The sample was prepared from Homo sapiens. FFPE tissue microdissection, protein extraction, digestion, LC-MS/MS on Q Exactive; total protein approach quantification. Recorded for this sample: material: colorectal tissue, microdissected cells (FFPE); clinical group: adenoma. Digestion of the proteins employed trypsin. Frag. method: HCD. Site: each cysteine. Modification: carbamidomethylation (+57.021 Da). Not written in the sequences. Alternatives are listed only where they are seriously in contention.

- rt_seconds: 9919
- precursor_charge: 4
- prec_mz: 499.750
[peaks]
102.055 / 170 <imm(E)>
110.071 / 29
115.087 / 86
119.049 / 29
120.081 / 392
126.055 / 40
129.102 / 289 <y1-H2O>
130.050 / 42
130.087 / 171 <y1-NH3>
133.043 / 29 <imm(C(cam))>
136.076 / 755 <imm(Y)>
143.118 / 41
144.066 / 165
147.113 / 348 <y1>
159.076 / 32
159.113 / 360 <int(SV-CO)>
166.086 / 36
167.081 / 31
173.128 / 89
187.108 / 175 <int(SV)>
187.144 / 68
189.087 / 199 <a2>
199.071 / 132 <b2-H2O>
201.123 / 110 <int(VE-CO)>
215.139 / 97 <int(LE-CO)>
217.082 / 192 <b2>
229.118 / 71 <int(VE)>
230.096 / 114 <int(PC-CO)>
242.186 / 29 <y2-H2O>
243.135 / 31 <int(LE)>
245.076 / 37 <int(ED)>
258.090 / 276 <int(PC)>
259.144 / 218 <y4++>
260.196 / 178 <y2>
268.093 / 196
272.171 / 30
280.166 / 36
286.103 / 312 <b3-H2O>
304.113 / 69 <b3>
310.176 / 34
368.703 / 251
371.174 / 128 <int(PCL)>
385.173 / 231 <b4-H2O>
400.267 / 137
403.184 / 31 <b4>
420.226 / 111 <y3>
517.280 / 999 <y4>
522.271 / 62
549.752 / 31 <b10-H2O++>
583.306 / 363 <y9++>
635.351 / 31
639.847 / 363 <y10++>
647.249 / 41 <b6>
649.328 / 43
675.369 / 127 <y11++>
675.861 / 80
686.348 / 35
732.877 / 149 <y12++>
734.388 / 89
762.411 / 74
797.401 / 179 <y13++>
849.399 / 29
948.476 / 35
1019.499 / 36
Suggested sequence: DTSVEDALERTYVPCLK
Estimated probability: 0.99
Chemical formula: C85H138N22O31S
Theoretical neutral mass: 1994.9619 Da
Share of listed intensity explained: 76%
Bonds covered: 11 of 16
Neutral mass: 1994.971 Da
Order not shown by the fragments: D1-T2, E9-V13